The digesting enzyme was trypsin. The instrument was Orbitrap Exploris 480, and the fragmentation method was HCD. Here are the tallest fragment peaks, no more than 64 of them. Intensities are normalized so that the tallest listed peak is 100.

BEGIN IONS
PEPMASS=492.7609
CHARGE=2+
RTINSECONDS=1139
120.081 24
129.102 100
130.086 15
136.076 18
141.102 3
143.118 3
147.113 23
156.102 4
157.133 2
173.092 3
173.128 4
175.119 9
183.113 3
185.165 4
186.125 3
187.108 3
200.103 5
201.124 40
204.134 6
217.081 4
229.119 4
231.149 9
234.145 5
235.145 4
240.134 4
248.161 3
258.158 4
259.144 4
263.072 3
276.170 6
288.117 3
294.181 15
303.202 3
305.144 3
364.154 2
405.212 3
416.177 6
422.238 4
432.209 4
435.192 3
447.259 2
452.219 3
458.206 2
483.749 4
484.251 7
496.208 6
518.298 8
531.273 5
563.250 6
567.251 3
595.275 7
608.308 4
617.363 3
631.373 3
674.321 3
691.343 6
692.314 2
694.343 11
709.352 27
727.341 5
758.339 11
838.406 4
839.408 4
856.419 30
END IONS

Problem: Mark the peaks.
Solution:
147.113	y1+ +K
294.181	y2+ +F
422.238	y3+ +Q
608.308	y5+ +DA
709.352	y6+ +T
856.419	y7+ +F
276.170	b2+ +KF
691.343	b6+
838.406	b7+ +F
129.102	y1-H2O+
130.086	y1-NH3+
405.212	y3-NH3+
692.314	y6-NH3+
258.158	b2-H2O+
259.144	b2-NH3+
674.321	b6-NH3+
483.749	p-H2O++
484.251	p-NH3++
288.117	int. TDA
416.177	int. TDAQ
120.081	imm. F
839.408	b7+ iso1

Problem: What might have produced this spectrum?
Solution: KFTDAQFK
Est. probability: 98%
Other possibilities: none in contention